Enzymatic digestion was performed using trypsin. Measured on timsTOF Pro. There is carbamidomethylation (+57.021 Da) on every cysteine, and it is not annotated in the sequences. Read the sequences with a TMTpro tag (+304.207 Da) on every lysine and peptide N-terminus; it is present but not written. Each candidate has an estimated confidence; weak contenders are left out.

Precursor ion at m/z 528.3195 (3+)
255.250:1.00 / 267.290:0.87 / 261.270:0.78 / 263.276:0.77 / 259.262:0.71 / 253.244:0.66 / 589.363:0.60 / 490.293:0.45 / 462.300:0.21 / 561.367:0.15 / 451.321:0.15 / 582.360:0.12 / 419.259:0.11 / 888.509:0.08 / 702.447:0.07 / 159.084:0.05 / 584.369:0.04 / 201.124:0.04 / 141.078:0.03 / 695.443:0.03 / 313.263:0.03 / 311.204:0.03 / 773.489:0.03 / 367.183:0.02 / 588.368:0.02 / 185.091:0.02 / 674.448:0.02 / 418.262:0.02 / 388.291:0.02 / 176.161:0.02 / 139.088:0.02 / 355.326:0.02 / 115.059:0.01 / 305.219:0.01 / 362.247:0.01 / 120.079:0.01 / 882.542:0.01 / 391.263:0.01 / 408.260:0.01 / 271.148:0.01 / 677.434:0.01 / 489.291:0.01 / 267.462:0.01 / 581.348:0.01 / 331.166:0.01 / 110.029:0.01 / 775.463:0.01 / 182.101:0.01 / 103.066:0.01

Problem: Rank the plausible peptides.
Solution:
1. GGAVLADIMK (confidence 0.99)

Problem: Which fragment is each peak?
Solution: a(2) = 391.26, b(2) = 419.26, y(1) = 451.32, a(3) = 462.30, y(6)-NH3++ = 489.29, b(3) = 490.29, a(4) = 561.37, y(2) = 582.36, b(4) = 589.36, a(5) = 674.45, y(3)-H2O = 677.43, y(3) = 695.44, b(5) = 702.45, b(6) = 773.49, b(7) = 888.51

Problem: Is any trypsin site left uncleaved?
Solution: Missed sites: 0.

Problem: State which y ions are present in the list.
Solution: y1, y2 and y3.

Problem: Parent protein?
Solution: Actin-related protein 2 (I79_003843, G3H121), residues 49 to 58 (not unique: other genes encoding it, 1).

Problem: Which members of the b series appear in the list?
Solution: b2, b3, b4, b5, b6 and b7.